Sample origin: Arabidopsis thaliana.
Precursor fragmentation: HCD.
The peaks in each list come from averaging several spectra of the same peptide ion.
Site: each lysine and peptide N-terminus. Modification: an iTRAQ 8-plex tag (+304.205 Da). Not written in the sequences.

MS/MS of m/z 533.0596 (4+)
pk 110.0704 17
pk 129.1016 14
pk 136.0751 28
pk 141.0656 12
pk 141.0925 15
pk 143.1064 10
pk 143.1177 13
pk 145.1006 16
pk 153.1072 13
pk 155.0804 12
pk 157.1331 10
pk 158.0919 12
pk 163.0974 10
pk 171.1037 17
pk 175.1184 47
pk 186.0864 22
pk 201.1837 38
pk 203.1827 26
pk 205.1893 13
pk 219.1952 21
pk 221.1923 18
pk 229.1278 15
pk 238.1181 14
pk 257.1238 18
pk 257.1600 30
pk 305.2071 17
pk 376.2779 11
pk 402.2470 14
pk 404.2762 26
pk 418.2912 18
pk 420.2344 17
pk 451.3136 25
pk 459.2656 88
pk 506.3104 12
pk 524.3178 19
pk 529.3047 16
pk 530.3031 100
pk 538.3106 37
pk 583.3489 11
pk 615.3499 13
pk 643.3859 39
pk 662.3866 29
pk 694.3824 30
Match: VM(+15.99)LRPASPGTGVIAGGAVR (high, 99%)
Modifications: oxidation on M2 | Intensity explained: 53% | Source protein: Small ribosomal subunit protein uS5c (rps5, P93014) | Protein positions: 231-249 | Species: Arabidopsis thaliana | Residues whose order the peaks leave open: M2-S7, P8-G9, T10-G11, G16-V18
Assignments: [(155.0804, "int. PG"), (158.0919, "y1-17"), (175.1184, "y1"), (186.0864, "int. AGG"), (257.1238, "int. AGGA"), (257.1600, "y2-17"), (305.2071, "whole tag"), (402.2470, "y4"), (404.2762, "b1"), (459.2656, "y5"), (529.3047, "b7-18(2+)"), (530.3031, "y6"), (538.3106, "b7(2+)"), (615.3499, "b9(2+)"), (643.3859, "y7"), (694.3824, "b11(2+)")]